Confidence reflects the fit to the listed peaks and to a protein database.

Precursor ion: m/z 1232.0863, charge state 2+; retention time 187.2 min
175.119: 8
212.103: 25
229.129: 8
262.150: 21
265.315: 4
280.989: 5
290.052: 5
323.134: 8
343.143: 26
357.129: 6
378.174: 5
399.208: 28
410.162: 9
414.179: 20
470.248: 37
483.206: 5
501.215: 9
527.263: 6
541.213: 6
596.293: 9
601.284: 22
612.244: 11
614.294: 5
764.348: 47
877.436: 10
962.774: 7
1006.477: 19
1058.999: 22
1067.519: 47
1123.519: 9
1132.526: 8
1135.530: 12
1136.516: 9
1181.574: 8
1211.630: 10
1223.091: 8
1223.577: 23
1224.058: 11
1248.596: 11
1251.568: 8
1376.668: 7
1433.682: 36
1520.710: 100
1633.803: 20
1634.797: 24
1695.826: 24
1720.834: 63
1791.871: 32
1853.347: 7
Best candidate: LSEPNMASISGQLEELYMAHSR (prob. 99%)
Formula: C104H167N29O36S2
Theoretical neutral mass: 2462.1570 Da
Intensity explained: 81%
From protein: Nucleolar MIF4G domain-containing protein 1 (NOM1, Q5C9Z4)
Location: 372-393
Marked peaks:
  175.12 y1
  262.15 y2
  399.21 y3
  470.25 y4
  601.28 y5
  764.35 y6
  877.44 y7
  1006.48 y8
  1135.53 y9
  1248.60 y10
  1376.67 y11
  1433.68 y12
  1520.71 y13
  1633.80 y14
  1720.83 y15
  1791.87 y16
  1067.52 y19^2+
  1059.00 y19-NH3^2+
  1123.52 y20-NH3^2+
  1136.52 b21-NH3^2+
  1223.09 parent-H2O^2+
  1223.58 parent-NH3^2+
  212.10 int PN
  343.14 int PNM
  414.18 int PNMA
  501.22 int PNMAS
  614.29 int PNMASI
  1634.80 y14 iso1

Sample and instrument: The origin of the sample is Homo sapiens. Sample details: strain: LoVo. The protease used was trypsin. Fragmentation mode: HCD.